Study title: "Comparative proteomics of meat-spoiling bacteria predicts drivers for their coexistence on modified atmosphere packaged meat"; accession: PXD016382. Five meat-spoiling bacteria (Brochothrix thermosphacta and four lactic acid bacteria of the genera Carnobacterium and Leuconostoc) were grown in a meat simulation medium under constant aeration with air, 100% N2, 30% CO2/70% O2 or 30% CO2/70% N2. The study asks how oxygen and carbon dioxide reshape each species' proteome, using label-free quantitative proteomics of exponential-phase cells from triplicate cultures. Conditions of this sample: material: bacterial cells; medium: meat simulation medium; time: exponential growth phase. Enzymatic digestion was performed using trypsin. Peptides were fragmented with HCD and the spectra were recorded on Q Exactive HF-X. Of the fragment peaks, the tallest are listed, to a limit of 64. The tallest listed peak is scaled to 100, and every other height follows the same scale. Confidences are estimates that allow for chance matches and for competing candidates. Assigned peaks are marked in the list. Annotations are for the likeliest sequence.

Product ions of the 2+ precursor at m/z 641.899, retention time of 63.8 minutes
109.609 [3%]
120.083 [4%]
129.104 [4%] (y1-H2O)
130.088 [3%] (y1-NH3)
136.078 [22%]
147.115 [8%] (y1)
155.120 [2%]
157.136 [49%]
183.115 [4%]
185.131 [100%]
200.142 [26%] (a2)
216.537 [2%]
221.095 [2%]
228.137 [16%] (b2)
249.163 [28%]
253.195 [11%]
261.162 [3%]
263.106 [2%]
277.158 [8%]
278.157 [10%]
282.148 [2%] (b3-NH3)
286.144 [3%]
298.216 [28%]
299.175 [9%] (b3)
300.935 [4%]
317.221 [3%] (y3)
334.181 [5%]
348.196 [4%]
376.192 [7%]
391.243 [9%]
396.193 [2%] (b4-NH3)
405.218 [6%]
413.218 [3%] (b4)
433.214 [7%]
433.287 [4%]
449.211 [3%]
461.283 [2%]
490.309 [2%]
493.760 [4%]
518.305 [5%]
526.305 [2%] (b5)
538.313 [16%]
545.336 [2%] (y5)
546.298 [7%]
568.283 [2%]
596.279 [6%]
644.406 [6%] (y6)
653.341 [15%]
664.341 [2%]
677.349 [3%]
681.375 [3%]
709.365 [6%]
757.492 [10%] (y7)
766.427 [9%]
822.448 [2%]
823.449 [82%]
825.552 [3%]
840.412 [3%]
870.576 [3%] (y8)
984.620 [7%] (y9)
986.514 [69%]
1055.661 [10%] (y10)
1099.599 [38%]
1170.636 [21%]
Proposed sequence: NLANIIVEVVAK
Chance of being right: 99%
PTMs: none
Explained intensity: 16%
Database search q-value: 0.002
Protein match: Fe-S cluster assembly protein SufD (sufD, A0A5F0MEG0)
Location: 205-216
Taxon: Carnobacterium divergens
Neutral mass: 1281.783 Da
Stretches of unproven order: N1-L2, E8-V9, V10-A11